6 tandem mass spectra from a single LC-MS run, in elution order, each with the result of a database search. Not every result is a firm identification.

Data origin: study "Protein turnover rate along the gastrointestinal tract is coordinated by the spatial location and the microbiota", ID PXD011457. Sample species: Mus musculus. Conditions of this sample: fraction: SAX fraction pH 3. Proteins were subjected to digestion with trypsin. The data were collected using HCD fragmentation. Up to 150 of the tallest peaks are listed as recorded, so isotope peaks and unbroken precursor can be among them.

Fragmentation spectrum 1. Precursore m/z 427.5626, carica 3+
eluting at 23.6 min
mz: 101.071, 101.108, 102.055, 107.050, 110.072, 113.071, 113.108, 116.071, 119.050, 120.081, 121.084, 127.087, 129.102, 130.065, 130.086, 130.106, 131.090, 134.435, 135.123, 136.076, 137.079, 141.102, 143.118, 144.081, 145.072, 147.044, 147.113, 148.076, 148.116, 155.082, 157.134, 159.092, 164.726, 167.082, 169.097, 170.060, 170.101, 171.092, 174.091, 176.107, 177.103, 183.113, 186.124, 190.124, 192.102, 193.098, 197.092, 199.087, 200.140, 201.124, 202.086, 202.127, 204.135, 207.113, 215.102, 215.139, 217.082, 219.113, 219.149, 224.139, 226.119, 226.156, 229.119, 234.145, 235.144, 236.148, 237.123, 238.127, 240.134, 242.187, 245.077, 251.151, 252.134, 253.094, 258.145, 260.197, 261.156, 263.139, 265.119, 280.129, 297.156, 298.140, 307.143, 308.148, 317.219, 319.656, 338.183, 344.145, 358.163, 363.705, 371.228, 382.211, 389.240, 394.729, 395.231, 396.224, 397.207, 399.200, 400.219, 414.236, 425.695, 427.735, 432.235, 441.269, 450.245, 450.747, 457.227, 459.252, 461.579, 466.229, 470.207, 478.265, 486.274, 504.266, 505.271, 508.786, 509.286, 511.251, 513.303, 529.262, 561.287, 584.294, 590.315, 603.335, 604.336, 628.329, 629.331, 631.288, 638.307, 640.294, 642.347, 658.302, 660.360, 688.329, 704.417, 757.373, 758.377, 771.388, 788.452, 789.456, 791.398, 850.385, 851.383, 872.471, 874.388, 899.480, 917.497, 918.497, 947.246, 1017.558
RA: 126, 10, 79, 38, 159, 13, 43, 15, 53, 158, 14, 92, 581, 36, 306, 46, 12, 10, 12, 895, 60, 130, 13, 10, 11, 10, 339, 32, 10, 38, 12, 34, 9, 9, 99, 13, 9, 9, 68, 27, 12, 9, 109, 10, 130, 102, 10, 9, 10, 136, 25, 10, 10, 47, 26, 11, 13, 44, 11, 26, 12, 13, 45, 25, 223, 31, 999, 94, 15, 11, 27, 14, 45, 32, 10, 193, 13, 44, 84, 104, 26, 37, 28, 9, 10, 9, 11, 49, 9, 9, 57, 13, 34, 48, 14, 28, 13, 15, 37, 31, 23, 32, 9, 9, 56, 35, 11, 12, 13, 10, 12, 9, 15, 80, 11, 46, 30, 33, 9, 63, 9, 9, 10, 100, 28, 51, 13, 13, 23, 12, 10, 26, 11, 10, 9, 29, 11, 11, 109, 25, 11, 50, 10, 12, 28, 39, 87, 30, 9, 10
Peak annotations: {"147.113": "y1 +K", "260.197": "y2 +L", "389.240": "y3 +E", "504.266": "y4 +D", "603.335": "y5 +V", "788.452": "y6 +K(+57.02)", "394.729": "y6(2+)", "917.497": "y7 +E", "459.252": "y7(2+)", "508.786": "y8(2+) +V", "590.315": "y9(2+) +Y", "265.119": "b2 +TY", "511.251": "b8(2+)", "129.102": "y1-H2O", "130.086": "y1-NH3", "242.187": "y2-H2O", "371.228": "y3-H2O", "899.480": "y7-H2O", "450.245": "y7-H2O(2+)", "237.123": "a2", "201.124": "int VE-CO", "215.102": "int VD", "217.082": "int DE-CO", "229.119": "int VE", "235.144": "int YV-CO", "245.077": "int DE", "263.139": "int YV", "344.145": "int VDE", "358.163": "int DEL", "396.224": "int VEK(+57.02)-H2O", "400.219": "int K(+57.02)VD", "414.236": "int VEK(+57.02)", "457.227": "int VDEL", "513.303": "int VEK(+57.02)V", "529.262": "int EK(+57.02)VD", "101.108": "imm. K", "102.055": "imm. E", "136.076": "imm. Y", "130.106": "y1-H2O isotope", "131.090": "y1-NH3 isotope", "137.079": "imm. Y isotope", "148.116": "y1 isotope", "202.127": "int VE-CO isotope", "236.148": "int YV-CO isotope", "238.127": "a2 isotope", "395.231": "y6(2+) isotope", "450.747": "y7-H2O(2+) isotope", "505.271": "y4 isotope", "509.286": "y8(2+) isotope", "604.336": "y5 isotope", "789.456": "y6 isotope", "918.497": "y7 isotope"}
Putative peptide: TYVEK(+57.02)VDELK (fair)
Precursor neutral mass: 1279.666 Da

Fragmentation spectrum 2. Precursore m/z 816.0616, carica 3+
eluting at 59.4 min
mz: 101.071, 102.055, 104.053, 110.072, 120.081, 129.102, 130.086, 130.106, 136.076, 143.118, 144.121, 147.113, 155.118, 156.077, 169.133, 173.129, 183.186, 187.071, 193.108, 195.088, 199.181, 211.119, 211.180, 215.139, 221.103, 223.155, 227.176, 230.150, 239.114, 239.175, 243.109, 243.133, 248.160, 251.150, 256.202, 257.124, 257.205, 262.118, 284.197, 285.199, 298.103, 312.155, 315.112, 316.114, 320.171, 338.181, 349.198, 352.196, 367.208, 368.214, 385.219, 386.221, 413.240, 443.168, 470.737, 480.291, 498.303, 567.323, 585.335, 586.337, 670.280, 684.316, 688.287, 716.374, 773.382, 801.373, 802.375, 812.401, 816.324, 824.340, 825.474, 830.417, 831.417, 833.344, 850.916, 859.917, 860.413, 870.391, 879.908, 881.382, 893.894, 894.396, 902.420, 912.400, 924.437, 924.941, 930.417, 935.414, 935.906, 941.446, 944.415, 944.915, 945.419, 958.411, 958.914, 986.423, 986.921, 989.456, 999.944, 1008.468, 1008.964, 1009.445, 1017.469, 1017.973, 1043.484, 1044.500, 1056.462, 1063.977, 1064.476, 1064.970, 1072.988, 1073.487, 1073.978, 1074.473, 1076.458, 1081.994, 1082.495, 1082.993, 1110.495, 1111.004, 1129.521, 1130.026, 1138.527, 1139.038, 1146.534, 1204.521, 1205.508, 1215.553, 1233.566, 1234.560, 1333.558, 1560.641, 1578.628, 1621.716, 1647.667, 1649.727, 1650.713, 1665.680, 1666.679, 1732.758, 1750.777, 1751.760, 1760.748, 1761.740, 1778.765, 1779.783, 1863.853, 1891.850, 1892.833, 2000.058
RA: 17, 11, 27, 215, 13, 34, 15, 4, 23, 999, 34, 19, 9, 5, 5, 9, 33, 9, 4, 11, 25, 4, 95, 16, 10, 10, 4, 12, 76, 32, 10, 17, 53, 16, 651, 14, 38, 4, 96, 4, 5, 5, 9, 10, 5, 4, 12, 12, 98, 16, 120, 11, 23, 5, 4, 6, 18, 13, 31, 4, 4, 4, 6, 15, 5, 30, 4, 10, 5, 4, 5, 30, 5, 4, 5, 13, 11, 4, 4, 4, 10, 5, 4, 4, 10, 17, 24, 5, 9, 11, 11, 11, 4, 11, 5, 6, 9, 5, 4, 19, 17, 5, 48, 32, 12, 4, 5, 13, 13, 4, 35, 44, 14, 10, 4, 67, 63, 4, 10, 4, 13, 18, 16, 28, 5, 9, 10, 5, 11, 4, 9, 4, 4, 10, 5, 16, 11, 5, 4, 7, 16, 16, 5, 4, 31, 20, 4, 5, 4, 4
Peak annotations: {"147.113": "y1 +K", "248.160": "y2 +T", "385.219": "y3 +H", "498.303": "y4 +I", "585.335": "y5 +S", "716.374": "y6 +M", "830.417": "y7 +N", "1146.534": "y10 +GMQ", "1233.566": "y11 +S", "859.917": "y15(2+)", "924.437": "y16(2+) +E", "1017.469": "y18(2+) +GE", "1081.994": "y19(2+) +E", "1138.527": "y20(2+) +L", "284.197": "b2 +(+57.02)-LL", "413.240": "b3 +E", "129.102": "y1-H2O", "130.086": "y1-NH3", "230.150": "y2-H2O", "367.208": "y3-H2O", "480.291": "y4-H2O", "567.323": "y5-H2O", "812.401": "y7-H2O", "941.446": "y8-NH3", "470.737": "y8-H2O(2+)", "1129.521": "y10-NH3", "1215.553": "y11-H2O", "850.916": "y15-H2O(2+)", "1008.468": "y18-H2O(2+)", "1072.988": "y19-H2O(2+)", "143.118": "a1", "256.202": "a2", "187.071": "int EG", "211.119": "int HT-CO", "215.139": "int LE-CO", "221.103": "int HT-H2O", "223.155": "int IH-CO", "239.114": "int HT", "243.109": "int QN", "243.133": "int LE", "251.150": "int IH", "298.103": "int EGE-H2O", "316.114": "int EGE", "320.171": "int SIH-H2O", "338.181": "int SIH", "352.196": "int IHT", "101.071": "imm. Q", "102.055": "imm. E", "104.053": "imm. M", "110.072": "imm. H", "130.106": "y1-H2O isotope", "144.121": "a1 isotope", "257.205": "a2 isotope", "285.199": "b2 isotope", "368.214": "y3-H2O isotope", "386.221": "y3 isotope", "586.337": "y5 isotope", "831.417": "y7 isotope", "860.413": "y15(2+) isotope", "924.941": "y16(2+) isotope", "1008.964": "y18-H2O(2+) isotope", "1017.973": "y18(2+) isotope", "1073.487": "y19-H2O(2+) isotope", "1082.495": "y19(2+) isotope", "1082.993": "y19(2+) 2nd isotope", "1139.038": "y20(2+) isotope", "1234.560": "y11 isotope"}
Putative peptide: (+57.02)-LLEGEESRLESGMQNMSIHTK (good)
Chemical formula: C100H168N30O37S2; Share of listed intensity explained: 80%; From protein: Keratin, type II cytoskeletal 8 (Krt8, P11679); Location: 400-420; Precursor neutral mass: 2445.163 Da; Residues whose order the peaks leave open: G4-E5, S7-E10, G12-Q14

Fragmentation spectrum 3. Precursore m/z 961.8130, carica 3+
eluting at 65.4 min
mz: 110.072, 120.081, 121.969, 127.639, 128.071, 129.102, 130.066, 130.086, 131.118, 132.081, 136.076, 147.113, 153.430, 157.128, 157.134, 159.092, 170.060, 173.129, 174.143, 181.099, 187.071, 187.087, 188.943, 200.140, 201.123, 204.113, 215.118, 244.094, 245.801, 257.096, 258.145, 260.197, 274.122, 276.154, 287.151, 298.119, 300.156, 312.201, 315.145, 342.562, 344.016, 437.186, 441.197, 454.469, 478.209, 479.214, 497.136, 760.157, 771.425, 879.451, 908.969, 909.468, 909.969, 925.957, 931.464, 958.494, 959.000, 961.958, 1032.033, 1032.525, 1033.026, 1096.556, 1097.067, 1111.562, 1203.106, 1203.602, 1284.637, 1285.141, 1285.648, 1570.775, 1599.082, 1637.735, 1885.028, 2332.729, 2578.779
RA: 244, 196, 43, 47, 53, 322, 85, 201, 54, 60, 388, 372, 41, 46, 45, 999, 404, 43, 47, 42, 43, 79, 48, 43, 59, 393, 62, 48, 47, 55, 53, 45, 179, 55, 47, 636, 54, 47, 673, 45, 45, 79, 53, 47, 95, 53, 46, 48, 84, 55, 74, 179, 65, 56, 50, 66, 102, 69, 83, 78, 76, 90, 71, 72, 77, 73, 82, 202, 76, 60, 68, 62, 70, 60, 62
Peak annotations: {"147.113": "y1 +K", "908.969": "y19(2+)", "958.494": "y20(2+) +V", "1032.033": "y21(2+) +F", "1203.106": "y24(2+) +VDQ", "1284.637": "y25(2+) +Y", "315.145": "b2 +WQ", "478.209": "b3 +Y", "129.102": "y1-H2O", "130.086": "y1-NH3", "298.119": "b2-NH3", "287.151": "a2", "244.094": "int DQ", "258.145": "int LGS", "120.081": "imm. F", "136.076": "imm. Y", "159.092": "imm. W", "479.214": "b3 isotope", "909.468": "y19(2+) isotope", "909.969": "y19(2+) 2nd isotope", "959.000": "y20(2+) isotope", "1203.602": "y24(2+) isotope", "1285.141": "y25(2+) isotope", "1285.648": "y25(2+) 2nd isotope"}
Putative peptide: WQYVDQFVSESGGVRGGLGSPGNRTTK picked at isotope +1 (tentative)
Precursor neutral mass: 2882.417 Da (M+1 peak)

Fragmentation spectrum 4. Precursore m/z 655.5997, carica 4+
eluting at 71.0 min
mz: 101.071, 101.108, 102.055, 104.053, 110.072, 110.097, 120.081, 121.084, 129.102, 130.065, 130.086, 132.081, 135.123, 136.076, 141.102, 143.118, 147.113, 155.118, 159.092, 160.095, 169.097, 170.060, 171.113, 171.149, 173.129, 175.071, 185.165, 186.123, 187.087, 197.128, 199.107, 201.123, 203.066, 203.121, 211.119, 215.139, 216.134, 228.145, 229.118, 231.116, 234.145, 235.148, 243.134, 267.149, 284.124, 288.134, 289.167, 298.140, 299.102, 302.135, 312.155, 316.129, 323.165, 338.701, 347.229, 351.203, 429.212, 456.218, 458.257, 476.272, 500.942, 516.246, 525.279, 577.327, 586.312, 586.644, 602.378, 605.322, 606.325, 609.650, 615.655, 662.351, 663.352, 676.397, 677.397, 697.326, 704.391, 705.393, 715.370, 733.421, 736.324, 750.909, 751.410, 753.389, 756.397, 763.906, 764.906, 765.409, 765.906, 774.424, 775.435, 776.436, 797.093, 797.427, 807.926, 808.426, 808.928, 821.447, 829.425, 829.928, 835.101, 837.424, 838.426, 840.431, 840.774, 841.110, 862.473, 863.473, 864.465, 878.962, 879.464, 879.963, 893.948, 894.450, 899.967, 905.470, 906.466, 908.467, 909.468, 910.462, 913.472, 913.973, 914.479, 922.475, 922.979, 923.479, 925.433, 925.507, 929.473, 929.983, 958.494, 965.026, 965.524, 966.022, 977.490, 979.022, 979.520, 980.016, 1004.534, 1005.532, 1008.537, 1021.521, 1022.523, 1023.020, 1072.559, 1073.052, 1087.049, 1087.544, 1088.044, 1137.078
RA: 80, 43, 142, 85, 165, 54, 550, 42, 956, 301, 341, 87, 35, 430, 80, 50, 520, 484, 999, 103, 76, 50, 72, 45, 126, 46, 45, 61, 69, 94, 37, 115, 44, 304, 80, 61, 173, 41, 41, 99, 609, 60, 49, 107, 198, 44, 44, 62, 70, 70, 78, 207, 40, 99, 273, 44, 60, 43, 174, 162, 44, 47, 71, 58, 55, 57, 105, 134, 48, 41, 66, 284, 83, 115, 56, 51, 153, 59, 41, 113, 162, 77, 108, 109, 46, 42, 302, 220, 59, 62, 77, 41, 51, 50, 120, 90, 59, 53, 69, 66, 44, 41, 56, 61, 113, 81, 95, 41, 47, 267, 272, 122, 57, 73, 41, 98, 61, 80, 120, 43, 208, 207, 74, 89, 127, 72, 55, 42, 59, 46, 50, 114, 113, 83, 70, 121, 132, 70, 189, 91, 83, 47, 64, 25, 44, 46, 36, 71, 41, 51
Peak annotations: {"147.113": "y1 +K", "234.145": "y2 +S", "347.229": "y3 +I", "476.272": "y4 +E", "662.351": "y5 +W", "775.435": "y6 +L", "862.473": "y7 +S", "977.490": "y8 +D", "807.926": "y14(2+)", "893.948": "y16(2+) +GD", "231.116": "b2 +VM", "458.257": "b4 +AR", "605.322": "b5 +F", "704.391": "b6 +V", "1004.534": "b9 +KGD", "764.906": "b14(2+)", "821.447": "b15(2+) +I", "878.962": "b16(2+) +D", "586.312": "b16(3+)", "922.475": "b17(2+) +S", "979.022": "b18(2+) +L", "129.102": "y1-H2O", "130.086": "y1-NH3", "216.134": "y2-H2O", "323.165": "y5-NH3(2+)", "1072.559": "y9-H2O", "756.397": "b14-NH3(2+)", "913.472": "b17-H2O(2+)", "203.121": "a2", "577.327": "a5", "676.397": "a6", "141.102": "int PA-CO", "169.097": "int PA", "173.129": "int SL-CO", "175.071": "int DS-CO", "186.123": "int KG", "201.123": "int SL", "203.066": "int DS", "215.139": "int EI-CO", "228.145": "int AR", "229.118": "int ID", "243.134": "int EI", "288.134": "int WE-CO", "298.140": "int PAE", "316.129": "int WE", "429.212": "int LWE", "516.246": "int SLWE", "101.108": "imm. K", "102.055": "imm. E", "104.053": "imm. M", "120.081": "imm. F", "159.092": "imm. W", "121.084": "imm. F isotope", "160.095": "imm. W isotope", "235.148": "y2 isotope", "586.644": "b16(3+) isotope", "606.325": "b5 isotope", "663.352": "y5 isotope", "677.397": "a6 isotope", "705.393": "b6 isotope", "765.409": "b14(2+) isotope", "765.906": "b14(2+) 2nd isotope", "776.436": "y6 isotope", "808.426": "y14(2+) isotope", "808.928": "y14(2+) 2nd isotope", "863.473": "y7 isotope", "879.464": "b16(2+) isotope", "879.963": "b16(2+) 2nd isotope", "894.450": "y16(2+) isotope", "913.973": "b17-H2O(2+) isotope", "914.479": "b17-H2O(2+) 2nd isotope", "922.979": "b17(2+) isotope", "923.479": "b17(2+) 2nd isotope", "979.520": "b18(2+) isotope", "980.016": "b18(2+) 2nd isotope", "1005.532": "b9 isotope"}
Putative peptide: VMARFVKGDARPAEIDSLWEISK picked at isotope +1 (firm)
Chemical formula: C117H188N32O34S; Share of listed intensity explained: 65%; From protein: NADH dehydrogenase [ubiquinone] flavoprotein 1, mitochondrial (Ndufv1, Q91YT0); Location: 395-417; Precursor neutral mass: 2618.370 Da (M+1 peak); Residues whose order the peaks leave open: V1-M2, A3-R4, G8-D9, A10-E14

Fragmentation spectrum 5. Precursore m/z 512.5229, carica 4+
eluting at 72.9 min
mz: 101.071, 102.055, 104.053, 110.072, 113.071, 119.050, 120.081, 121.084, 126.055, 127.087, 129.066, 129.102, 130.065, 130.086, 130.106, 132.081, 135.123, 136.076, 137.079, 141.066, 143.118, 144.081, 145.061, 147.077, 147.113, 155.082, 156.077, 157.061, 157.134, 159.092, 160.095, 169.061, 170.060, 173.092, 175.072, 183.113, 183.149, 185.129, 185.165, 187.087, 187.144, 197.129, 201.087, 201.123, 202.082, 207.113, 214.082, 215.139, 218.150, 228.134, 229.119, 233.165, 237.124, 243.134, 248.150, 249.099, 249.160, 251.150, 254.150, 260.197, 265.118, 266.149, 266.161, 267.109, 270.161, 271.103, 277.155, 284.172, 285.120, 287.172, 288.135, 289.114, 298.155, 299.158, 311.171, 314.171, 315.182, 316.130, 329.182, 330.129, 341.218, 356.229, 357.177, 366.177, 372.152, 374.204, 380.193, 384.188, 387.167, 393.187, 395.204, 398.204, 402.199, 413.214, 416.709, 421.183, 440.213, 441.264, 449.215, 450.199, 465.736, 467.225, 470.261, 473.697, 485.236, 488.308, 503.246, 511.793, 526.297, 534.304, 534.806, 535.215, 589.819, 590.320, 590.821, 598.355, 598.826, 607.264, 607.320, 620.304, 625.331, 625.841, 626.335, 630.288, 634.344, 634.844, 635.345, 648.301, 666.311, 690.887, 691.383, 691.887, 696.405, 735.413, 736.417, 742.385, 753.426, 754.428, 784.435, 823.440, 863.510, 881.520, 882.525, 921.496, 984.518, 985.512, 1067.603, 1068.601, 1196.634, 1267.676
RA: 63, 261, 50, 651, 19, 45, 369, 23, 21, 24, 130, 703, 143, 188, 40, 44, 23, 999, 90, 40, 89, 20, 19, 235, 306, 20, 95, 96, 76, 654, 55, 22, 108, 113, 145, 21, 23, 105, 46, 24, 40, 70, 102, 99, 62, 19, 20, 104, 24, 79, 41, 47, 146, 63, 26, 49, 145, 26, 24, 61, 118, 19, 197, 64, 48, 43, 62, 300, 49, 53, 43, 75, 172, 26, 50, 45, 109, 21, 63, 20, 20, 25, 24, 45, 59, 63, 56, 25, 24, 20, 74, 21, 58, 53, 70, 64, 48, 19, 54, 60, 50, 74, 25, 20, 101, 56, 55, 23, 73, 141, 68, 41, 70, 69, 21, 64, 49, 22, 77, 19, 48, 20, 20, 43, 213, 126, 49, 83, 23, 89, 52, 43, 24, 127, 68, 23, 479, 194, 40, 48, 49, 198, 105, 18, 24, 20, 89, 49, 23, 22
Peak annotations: {"147.113": "y1 +K", "284.172": "y2 +H", "413.214": "y3 +E", "207.113": "y3(2+)", "526.297": "y4 +L", "696.405": "y6 +GL", "753.426": "y7 +G", "881.520": "y8 +K", "441.264": "y8(2+)", "1067.603": "y9 +W", "534.304": "y9(2+)", "1196.634": "y10 +E", "598.826": "y10(2+)", "1267.676": "y11 +A", "634.344": "y11(2+)", "690.887": "y12(2+) +I", "175.072": "b2 +SS", "289.114": "b4 +GG", "402.199": "b5 +L", "503.246": "b6 +T", "666.311": "b7 +Y", "129.102": "y1-H2O", "130.086": "y1-NH3", "266.161": "y2-H2O", "395.204": "y3-H2O", "735.413": "y7-H2O", "863.510": "y8-H2O", "589.819": "y10-H2O(2+)", "157.061": "b2-H2O", "214.082": "b3-H2O", "271.103": "b4-H2O", "384.188": "b5-H2O", "485.236": "b6-H2O", "648.301": "b7-H2O", "147.077": "a2", "374.204": "a5", "145.061": "int SG", "157.134": "int IA-CO", "173.092": "int AE-CO", "185.129": "int IA", "187.144": "int LT-CO", "197.129": "int LT-H2O", "201.087": "int AE", "202.082": "int SGG", "215.139": "int LT", "228.134": "int GGL", "237.124": "int TY-CO", "243.134": "int LE", "249.099": "int EH-H2O", "249.160": "int YI-CO", "265.118": "int TY", "267.109": "int EH", "277.155": "int YI", "288.135": "int EW-CO", "314.171": "int IAE", "315.182": "int WK", "316.130": "int EW", "329.182": "int GGLT", "341.218": "int GGLL", "356.229": "int KGGL", "380.193": "int LEH", "387.167": "int AEW", "102.055": "imm. E", "110.072": "imm. H", "136.076": "imm. Y", "159.092": "imm. W", "130.106": "y1-H2O isotope", "137.079": "imm. Y isotope", "160.095": "imm. W isotope", "534.806": "y9(2+) isotope", "590.320": "y10-H2O(2+) isotope", "590.821": "y10-H2O(2+) 2nd isotope", "634.844": "y11(2+) isotope", "635.345": "y11(2+) 2nd isotope", "691.383": "y12(2+) isotope", "691.887": "y12(2+) 2nd isotope", "736.417": "y7-H2O isotope", "754.428": "y7 isotope", "882.525": "y8 isotope", "1068.601": "y9 isotope"}
Putative peptide: SSGGLTYIAEWKGGLLEHK picked at isotope +1 (firm)
Chemical formula: C93H144N24O28; Share of listed intensity explained: 74%; Precursor neutral mass: 2046.062 Da (M+1 peak); Residues whose order the peaks leave open: G14-L15

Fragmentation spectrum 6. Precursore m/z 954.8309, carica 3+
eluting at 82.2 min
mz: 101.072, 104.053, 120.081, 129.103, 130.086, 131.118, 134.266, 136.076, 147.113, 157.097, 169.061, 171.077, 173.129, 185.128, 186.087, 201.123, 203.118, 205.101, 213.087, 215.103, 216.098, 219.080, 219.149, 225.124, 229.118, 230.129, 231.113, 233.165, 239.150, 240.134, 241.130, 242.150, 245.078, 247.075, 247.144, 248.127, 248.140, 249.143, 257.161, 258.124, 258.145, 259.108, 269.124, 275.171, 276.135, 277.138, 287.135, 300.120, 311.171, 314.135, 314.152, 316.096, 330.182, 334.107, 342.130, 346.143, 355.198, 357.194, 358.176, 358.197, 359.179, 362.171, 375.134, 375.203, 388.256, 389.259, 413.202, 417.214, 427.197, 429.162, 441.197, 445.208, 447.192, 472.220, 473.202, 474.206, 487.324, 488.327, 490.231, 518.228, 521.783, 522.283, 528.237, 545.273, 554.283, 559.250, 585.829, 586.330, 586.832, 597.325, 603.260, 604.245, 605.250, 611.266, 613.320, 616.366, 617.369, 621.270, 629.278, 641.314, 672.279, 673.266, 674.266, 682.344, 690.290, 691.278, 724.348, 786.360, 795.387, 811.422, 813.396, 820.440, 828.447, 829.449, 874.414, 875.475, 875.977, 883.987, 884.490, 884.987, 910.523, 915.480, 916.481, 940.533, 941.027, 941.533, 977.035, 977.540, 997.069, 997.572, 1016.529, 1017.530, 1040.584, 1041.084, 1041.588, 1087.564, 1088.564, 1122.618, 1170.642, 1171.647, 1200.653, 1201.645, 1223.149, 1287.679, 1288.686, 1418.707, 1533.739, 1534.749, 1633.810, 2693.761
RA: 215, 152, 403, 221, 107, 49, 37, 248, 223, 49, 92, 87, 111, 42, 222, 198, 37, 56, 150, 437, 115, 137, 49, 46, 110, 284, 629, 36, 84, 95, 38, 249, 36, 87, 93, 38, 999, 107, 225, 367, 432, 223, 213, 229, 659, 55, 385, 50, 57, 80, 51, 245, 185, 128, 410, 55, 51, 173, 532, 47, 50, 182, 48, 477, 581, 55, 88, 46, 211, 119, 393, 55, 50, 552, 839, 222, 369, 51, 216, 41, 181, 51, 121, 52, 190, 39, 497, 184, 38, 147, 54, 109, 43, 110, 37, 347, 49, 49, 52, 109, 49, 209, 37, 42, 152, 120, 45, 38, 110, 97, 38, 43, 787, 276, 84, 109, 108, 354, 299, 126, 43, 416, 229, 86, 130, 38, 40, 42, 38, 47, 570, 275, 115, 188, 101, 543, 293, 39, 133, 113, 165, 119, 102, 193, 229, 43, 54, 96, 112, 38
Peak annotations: {"147.113": "y1 +K", "1170.642": "y9", "585.829": "y9(2+)", "883.987": "y15(2+)", "940.533": "y16(2+) +L", "997.069": "y17(2+) +L", "1040.584": "y18(2+) +S", "186.087": "b2 +AN", "287.135": "b3 +T", "129.103": "y1-H2O", "130.086": "y1-NH3", "875.475": "y15-NH3(2+)", "169.061": "b2-NH3", "269.124": "b3-H2O", "101.072": "imm. Q", "104.053": "imm. M", "120.081": "imm. F", "136.076": "imm. Y", "586.330": "y9(2+) isotope", "586.832": "y9(2+) 2nd isotope", "875.977": "y15-NH3(2+) isotope", "884.490": "y15(2+) isotope", "884.987": "y15(2+) 2nd isotope", "941.027": "y16(2+) isotope", "941.533": "y16(2+) 2nd isotope", "997.572": "y17(2+) isotope", "1041.084": "y18(2+) isotope", "1041.588": "y18(2+) 2nd isotope", "1171.647": "y9 isotope"}
Putative peptide: ANTMSNYSLLPASLLDHRQGEFLRK picked at isotope +1 (fair); or ANTMSN(+0.98)YSLLPASLLDHRQGEFLRK (speculative)
From protein: Sulfotransferase 2B1 (Sult2b1, O35400); Location: 248-272; Precursor neutral mass: 2861.471 Da (M+1 peak)